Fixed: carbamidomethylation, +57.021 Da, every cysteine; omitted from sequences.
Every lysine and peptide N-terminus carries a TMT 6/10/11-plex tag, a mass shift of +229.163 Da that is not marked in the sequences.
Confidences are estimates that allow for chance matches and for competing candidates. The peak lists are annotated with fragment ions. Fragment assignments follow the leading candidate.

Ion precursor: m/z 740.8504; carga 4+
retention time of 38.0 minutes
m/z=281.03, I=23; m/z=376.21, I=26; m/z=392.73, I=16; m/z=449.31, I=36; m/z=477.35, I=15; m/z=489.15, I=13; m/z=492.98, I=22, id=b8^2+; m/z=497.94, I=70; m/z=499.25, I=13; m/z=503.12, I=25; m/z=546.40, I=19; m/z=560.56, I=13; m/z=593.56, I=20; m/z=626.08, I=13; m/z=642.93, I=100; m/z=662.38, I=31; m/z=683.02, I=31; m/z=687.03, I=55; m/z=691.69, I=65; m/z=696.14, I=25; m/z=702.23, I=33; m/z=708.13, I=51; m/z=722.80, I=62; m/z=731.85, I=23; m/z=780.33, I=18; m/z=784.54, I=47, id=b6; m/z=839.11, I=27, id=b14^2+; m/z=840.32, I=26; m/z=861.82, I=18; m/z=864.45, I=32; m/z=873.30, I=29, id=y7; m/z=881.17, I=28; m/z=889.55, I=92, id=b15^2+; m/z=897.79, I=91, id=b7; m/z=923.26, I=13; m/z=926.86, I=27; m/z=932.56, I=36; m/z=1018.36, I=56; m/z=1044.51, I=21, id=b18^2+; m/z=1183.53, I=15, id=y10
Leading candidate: IVTVAAISQDS[Phospho]NPATPNVSTNM[Oxidation]EEF
Match probability: 0.35
Close rivals: IVTVAAISQDSNPAT[Phospho]PNVSTNM[Oxidation]EEF [0.15]; IVTVAAIS[Phospho]QDSNPATPNVSTNM[Oxidation]EEF [0.15]; other [0.35]
The peaks do not settle the modification site.
Precursor neutral mass: 2959.372 Da

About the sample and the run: Species sampled: Homo sapiens. Experimental condition: strain: ALL-5 primary acute lymphoblastic leukemia cells; material: cells (G1 phase, elutriated); health: acute lymphoblastic leukemia; medium: Iscove's Modified Dulbecco's Medium with supplements; extract: phosphopeptide enriched (TiO2 and Fe-NTA). Enzyme: trypsin. Run on Orbitrap Fusion Lumos. Fragment m/z values are accurate only to about 0.5.